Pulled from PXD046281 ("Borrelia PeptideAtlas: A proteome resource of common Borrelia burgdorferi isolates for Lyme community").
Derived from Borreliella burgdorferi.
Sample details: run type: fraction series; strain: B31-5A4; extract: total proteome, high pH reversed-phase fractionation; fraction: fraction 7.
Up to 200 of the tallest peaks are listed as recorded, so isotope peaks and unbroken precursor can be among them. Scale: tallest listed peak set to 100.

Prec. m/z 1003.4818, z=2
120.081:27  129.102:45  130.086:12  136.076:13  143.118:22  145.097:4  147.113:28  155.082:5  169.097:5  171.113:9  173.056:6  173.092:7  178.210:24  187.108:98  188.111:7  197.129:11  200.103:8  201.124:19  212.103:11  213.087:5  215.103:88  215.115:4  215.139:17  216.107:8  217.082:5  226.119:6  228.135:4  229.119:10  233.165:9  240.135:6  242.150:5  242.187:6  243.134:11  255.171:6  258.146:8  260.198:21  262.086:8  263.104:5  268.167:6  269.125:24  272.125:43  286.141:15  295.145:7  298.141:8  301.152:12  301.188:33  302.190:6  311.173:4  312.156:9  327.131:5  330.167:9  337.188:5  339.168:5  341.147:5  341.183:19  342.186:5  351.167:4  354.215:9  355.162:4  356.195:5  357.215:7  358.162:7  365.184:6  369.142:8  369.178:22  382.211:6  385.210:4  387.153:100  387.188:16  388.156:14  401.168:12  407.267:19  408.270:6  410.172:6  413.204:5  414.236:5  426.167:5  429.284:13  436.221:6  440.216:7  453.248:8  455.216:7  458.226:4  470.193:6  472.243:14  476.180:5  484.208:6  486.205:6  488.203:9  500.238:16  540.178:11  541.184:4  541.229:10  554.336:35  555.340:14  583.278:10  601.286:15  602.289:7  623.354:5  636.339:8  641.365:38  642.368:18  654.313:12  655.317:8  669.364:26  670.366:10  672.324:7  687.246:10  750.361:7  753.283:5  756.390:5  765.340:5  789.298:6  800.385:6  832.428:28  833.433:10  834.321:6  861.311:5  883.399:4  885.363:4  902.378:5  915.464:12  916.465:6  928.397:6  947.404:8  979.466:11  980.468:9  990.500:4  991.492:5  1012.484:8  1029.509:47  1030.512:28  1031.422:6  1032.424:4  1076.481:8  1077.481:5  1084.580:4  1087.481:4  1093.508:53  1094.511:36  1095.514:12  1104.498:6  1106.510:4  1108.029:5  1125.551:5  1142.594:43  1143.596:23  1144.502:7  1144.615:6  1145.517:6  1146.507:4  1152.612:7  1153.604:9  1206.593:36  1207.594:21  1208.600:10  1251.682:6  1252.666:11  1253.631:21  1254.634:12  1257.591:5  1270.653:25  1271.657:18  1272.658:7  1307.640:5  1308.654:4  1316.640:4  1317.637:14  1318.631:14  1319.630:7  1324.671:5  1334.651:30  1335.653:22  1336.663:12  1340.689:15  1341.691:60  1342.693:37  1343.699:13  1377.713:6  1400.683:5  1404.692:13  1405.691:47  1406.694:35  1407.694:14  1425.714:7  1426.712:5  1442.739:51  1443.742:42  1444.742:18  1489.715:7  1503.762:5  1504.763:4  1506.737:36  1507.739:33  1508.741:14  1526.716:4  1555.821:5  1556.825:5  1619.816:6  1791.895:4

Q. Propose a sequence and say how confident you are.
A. DVGDITAQINM[Oxidation]YDFFIK
Est. probability: 99%

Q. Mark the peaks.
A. imm. F at 120.081, y1-H2O at 129.102, y1-NH3 at 130.086, imm. Y at 136.076, internal-TA-CO at 145.097, y1 at 147.113, internal-TA-H2O at 155.082, internal-GD at 173.056, internal-TA at 173.092, a2 at 187.108, a2 M+1 at 188.111, internal-IT-H2O at 197.129, internal-AQ at 200.103, internal-DI-CO at 201.124, b2 at 215.103, internal-IT at 215.139, b2 M+1 at 216.107, internal-IN at 228.135, internal-DI at 229.119, internal-QI at 242.150, y2-H2O at 242.187, y2 at 260.198, internal-NM[Oxidation] at 262.086, internal-DF at 263.104, b3 at 272.125, internal-GDI at 286.141, internal-FF at 295.145, internal-TAQ at 301.152, internal-DIT-H2O at 312.156, internal-DIT at 330.167, internal-QIN at 356.195, b4-H2O at 369.142, internal-VGDI at 385.210, b4 at 387.153, internal-GDIT at 387.188, b4 M+1 at 388.156, y3 at 407.267, y3 M+1 at 408.270, internal-DFF at 410.172, internal-ITAQ at 414.236, internal-YDF at 426.167, a5 at 472.243, b5 at 500.238, internal-NM[Oxidation]YD at 540.178, internal-NM[Oxidation]YD M+1 at 541.184, y4 at 554.336, y4 M+1 at 555.340, b6-H2O at 583.278, b6 at 601.286, b6 M+1 at 602.289, b7-H2O at 654.313, b7-H2O M+1 at 655.317, y5 at 669.364, y5 M+1 at 670.366, b7 at 672.324, b8 at 800.385, y6 at 832.428, y6 M+1 at 833.433, y7-CH4SO at 915.464, y7-CH4SO M+1 at 916.465, y7 at 979.466, y7 M+1 at 980.468, y8-CH4SO at 1029.509, y8-CH4SO M+1 at 1030.512, y8-NH3 at 1076.481, y8-NH3 M+1 at 1077.481, y8 at 1093.508, y8 M+1 at 1094.511, y8 M+2 at 1095.514, y9-CH4SO at 1142.594, y9-CH4SO M+1 at 1143.596, y9-CH4SO M+2 at 1144.615, y9 at 1206.593, y9 M+1 at 1207.594, y9 M+2 at 1208.600, y10-CH4SO at 1270.653, y10-CH4SO M+1 at 1271.657, y10-CH4SO M+2 at 1272.658, y10-H2O at 1316.640, y10 at 1334.651, y10 M+1 at 1335.653, y10 M+2 at 1336.663, y11-CH4SO at 1341.691, y11-CH4SO M+1 at 1342.693, y11-CH4SO M+2 at 1343.699, y11 at 1405.691, y11 M+1 at 1406.694, y11 M+2 at 1407.694, y12-CH4SO at 1442.739, y12-CH4SO M+1 at 1443.742, y12-CH4SO M+2 at 1444.742, y12-NH3 at 1489.715, y12 at 1506.737, y12 M+1 at 1507.739, y12 M+2 at 1508.741, y13-CH4SO at 1555.821, y13-CH4SO M+1 at 1556.825, y13 at 1619.816

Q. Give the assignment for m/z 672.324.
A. m/z: 672.324 | Ion: b7 | Description: the first 7 residues (DVGDITA), charge 1+

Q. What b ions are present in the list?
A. b2, b3, b4, b5, b6, b7 and b8.

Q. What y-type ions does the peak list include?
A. y1, y2, y3, y4, y5, y6, y7, y8, y9, y10, y11, y12 and y13.